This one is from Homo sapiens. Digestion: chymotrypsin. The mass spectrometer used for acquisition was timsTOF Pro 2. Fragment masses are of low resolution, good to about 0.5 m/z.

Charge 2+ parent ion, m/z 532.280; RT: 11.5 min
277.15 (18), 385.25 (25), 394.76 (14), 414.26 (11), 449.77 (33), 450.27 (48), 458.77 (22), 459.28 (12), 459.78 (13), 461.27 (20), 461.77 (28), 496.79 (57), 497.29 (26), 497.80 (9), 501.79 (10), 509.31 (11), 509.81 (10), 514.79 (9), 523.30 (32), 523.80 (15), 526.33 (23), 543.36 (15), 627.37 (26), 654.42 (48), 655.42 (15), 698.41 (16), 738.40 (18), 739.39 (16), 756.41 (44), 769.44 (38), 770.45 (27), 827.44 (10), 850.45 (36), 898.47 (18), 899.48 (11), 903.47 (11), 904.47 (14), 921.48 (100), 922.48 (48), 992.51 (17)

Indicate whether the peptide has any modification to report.
Modifications to report: none.

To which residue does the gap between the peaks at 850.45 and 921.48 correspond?
A difference of 71.03 is observed; it matches alanine (A), residue mass 71.04.

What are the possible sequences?
AAAGRVKDEF 99%

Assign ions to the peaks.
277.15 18 y2-H2O
385.25 25 b8^2
394.76 14 unknown
414.26 11 unknown
449.77 33 b9^2
450.27 48 unknown
458.77 22 unknown
459.28 12 unknown
459.78 13 unknown
461.27 20 y8^2
461.77 28 unknown
496.79 57 y9^2
497.29 26 unknown
497.80 9 unknown
501.79 10 unknown
509.31 11 b6-NH3
509.81 10 unknown
514.79 9 unknown
523.30 32 parent-H2O^2
523.80 15 unknown
526.33 23 b6
543.36 15 unknown
627.37 26 unknown
654.42 48 b7
655.42 15 b7+i
698.41 16 unknown
738.40 18 unknown
739.39 16 unknown
756.41 44 unknown
769.44 38 b8
770.45 27 unknown
827.44 10 unknown
850.45 36 y7
898.47 18 b9
899.48 11 b9+i
903.47 11 y8-H2O
904.47 14 y8-NH3
921.48 100 y8
922.48 48 y8+i
992.51 17 y9